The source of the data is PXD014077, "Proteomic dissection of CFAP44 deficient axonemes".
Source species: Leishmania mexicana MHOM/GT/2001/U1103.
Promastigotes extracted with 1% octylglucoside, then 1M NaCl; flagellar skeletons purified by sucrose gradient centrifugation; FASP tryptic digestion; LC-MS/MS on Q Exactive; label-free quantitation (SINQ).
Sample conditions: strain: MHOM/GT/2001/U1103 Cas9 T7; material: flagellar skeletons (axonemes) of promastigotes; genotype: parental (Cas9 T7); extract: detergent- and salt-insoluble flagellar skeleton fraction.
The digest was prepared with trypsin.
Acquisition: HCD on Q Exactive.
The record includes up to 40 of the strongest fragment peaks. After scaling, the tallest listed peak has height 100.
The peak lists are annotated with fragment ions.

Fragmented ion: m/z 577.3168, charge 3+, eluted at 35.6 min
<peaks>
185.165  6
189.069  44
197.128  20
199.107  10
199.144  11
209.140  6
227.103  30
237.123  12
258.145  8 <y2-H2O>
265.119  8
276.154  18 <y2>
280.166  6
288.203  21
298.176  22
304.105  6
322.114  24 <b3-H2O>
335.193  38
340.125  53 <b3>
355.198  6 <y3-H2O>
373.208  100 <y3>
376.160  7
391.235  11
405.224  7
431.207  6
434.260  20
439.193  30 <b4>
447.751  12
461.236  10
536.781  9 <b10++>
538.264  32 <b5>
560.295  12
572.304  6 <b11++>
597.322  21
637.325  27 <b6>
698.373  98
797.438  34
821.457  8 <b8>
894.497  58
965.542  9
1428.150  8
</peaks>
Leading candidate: DSHVVVIANHALTPEK (90%)
Modified residues: none; Chemical formula: C76H124N22O24; Calculated monoisotopic mass: 1728.9159 Da; Precursor mass error: +7.3 ppm; Explained intensity: 37%; Bonds covered: 9 of 15; Observed mass: 1728.929 Da